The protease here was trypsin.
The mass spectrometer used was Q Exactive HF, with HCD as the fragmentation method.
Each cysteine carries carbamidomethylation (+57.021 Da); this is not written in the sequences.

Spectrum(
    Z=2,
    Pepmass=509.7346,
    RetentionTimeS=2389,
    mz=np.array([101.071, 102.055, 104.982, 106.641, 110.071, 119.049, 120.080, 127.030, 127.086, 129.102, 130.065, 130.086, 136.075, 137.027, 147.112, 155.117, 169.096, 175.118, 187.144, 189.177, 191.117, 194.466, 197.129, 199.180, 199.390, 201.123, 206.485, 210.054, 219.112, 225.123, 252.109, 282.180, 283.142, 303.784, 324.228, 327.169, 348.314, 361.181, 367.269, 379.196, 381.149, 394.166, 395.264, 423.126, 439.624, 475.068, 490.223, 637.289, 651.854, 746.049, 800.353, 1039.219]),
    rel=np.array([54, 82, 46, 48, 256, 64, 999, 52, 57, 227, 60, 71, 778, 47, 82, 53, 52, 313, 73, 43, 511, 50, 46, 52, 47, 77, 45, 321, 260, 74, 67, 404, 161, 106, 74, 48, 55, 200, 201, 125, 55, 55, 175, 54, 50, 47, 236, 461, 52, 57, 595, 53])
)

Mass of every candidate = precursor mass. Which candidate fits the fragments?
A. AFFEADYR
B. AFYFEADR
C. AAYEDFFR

Answer: B
Matched b and y fragment ions: 3 for A, 6 for B and 1 for C.

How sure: 99%
Peak labels: 102.055 immonium E, 120.080 immonium F, 136.075 immonium Y, 175.118 y1, 191.117 a2, 219.112 b2, 361.181 y3, 490.223 y4, 637.289 y5, 800.353 y6